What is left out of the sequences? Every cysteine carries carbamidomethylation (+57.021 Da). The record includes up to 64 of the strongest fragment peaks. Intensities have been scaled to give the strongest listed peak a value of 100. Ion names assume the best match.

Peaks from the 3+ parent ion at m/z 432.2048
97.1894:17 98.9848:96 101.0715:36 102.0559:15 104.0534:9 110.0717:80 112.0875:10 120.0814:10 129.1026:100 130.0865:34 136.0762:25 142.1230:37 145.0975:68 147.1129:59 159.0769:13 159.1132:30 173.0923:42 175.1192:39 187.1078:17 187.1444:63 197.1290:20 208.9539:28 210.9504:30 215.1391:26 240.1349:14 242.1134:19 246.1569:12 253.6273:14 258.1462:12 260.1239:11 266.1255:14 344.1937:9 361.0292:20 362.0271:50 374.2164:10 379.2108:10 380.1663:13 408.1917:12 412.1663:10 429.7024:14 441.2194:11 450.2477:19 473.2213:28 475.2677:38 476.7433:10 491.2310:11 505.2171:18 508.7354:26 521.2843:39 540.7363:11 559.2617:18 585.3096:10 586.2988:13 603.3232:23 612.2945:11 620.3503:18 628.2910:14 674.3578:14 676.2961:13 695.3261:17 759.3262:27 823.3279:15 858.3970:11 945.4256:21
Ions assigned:
- 147.1129: y1+ +K
- 408.1917: y4+ +GGM(ox)
- 676.2961: y6+ +HM
- 823.3279: y7+ +M(ox)
- 412.1663: y7++
- 505.2171: y9++ +SV
- 540.7363: y10++ +A
- 215.1391: b2+ +IT
- 129.1026: y1-H2O+
- 130.0865: y1-NH3+
- 344.1937: y4-CH4SO+
- 612.2945: y6-CH4SO+
- 759.3262: y7-CH4SO+
- 380.1663: y7-CH4SO++
- 858.3970: y8-CH4SO+
- 945.4256: y9-CH4SO+
- 473.2213: y9-CH4SO++
- 508.7354: y10-CH4SO++
- 197.1290: b2-H2O+
- 187.1444: a2+
- 240.1349: ASV-H2O internal
- 242.1134: TAS-H2O internal
- 258.1462: ASV internal
- 260.1239: TAS internal
- 104.0534: imm(M)
- 110.0717: imm(H)
First choice: ITASVM(ox)HMGGM(ox)K - 0.80; else ITASVM(ox)HM(ox)GGMK - 0.10; else ITASVMHM(ox)GGM(ox)K - 0.05
Positional isomers that this scan does not fully resolve.
Neutral mass: 1293.593 Da

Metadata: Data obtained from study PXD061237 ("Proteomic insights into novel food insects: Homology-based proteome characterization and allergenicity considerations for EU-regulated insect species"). The sample: material: dried whole insect powder. Cleavage enzyme: trypsin. For these measurements the instrument was Q Exactive HF.